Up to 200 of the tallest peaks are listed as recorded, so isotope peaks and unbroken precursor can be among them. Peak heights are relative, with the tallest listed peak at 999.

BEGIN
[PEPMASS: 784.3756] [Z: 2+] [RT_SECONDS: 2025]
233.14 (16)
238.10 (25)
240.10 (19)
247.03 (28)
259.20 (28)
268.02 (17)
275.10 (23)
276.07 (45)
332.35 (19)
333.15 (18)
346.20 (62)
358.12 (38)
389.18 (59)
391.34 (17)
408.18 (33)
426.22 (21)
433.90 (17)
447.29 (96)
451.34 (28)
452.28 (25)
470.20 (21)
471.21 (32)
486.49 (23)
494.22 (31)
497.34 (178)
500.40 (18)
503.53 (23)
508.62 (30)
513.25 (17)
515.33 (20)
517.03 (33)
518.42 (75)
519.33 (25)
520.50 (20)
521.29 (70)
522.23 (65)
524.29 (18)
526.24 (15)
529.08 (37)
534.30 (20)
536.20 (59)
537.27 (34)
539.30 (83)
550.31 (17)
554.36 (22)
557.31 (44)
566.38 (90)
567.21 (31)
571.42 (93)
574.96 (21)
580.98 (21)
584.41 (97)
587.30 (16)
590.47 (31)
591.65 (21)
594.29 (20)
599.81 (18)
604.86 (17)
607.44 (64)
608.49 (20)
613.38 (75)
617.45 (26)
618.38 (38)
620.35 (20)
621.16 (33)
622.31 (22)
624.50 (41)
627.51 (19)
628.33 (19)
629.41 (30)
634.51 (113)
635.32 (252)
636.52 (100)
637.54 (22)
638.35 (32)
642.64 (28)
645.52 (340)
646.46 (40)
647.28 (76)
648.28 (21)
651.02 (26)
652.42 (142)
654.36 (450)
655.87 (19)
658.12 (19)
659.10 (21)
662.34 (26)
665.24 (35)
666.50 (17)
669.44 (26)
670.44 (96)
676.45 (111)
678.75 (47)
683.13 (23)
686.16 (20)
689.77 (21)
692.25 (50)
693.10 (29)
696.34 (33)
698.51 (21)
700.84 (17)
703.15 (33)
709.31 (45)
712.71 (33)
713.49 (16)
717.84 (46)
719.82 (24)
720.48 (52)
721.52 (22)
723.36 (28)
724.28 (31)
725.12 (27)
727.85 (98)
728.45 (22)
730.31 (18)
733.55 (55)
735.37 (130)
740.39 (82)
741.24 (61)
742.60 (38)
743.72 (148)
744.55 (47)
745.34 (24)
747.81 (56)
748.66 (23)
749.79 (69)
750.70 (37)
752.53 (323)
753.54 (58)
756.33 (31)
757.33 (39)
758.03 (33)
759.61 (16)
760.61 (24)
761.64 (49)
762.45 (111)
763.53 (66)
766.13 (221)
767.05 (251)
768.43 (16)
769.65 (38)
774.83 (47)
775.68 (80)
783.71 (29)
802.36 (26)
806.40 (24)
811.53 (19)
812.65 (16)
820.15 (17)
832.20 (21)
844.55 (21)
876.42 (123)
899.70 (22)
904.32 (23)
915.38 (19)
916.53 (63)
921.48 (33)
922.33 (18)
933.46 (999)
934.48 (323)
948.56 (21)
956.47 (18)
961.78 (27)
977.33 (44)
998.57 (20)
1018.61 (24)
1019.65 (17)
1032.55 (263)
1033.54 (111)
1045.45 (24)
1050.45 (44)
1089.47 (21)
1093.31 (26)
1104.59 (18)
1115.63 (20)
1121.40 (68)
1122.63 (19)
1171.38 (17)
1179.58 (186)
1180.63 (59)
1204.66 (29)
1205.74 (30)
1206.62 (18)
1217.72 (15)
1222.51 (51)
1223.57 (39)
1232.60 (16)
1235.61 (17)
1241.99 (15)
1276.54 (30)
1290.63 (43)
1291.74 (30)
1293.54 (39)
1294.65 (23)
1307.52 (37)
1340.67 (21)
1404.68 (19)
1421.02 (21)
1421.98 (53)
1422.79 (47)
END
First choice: LFQM[Oxidation]VGNDEATAQK (99%)
Modifications: oxidation on M4 | Elemental formula: C66H106N18O24S | Theoretical neutral mass: 1566.7348 Da | Error: +1.2 ppm | Backbone bonds with an ion: 12 of 13
Assignments:
| m/z | ion |
|---|---|
| 346.20 | y3 |
| 389.18 | b3 |
| 447.29 | y4 |
| 536.20 | b4 |
| 618.38 | b5-NH3 |
| 635.32 | b5 |
| 636.52 | b5 iso1 |
| 645.52 | y12-H2O++ |
| 647.28 | y6 |
| 648.28 | y6 iso1 |
| 654.36 | y12++ |
| 727.85 | y13++ |
| 762.45 | y7 |
| 763.53 | y7 iso1 |
| 775.68 | p-H2O++ |
| 806.40 | b7 |
| 876.42 | y8 |
| 921.48 | b8 |
| 922.33 | b8 iso1 |
| 933.46 | y9 |
| 934.48 | y9 iso1 |
| 1032.55 | y10 |
| 1033.54 | y10 iso1 |
| 1050.45 | b9 |
| 1179.58 | y11 |
| 1180.63 | y11 iso1 |
| 1204.66 | b11-H2O |
| 1222.51 | b11 |
| 1223.57 | b11 iso1 |
| 1276.54 | b12-NH3 |
| 1290.63 | y12-NH3 |
| 1291.74 | y12-NH3 iso1 |
| 1293.54 | b12 |
| 1294.65 | b12 iso1 |
| 1307.52 | y12 |

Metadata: The proteins underwent trypsin digestion. MS2 spectra: CID, acquired on LTQ Orbitrap Velos. Fragment m/z values are accurate only to about 0.5.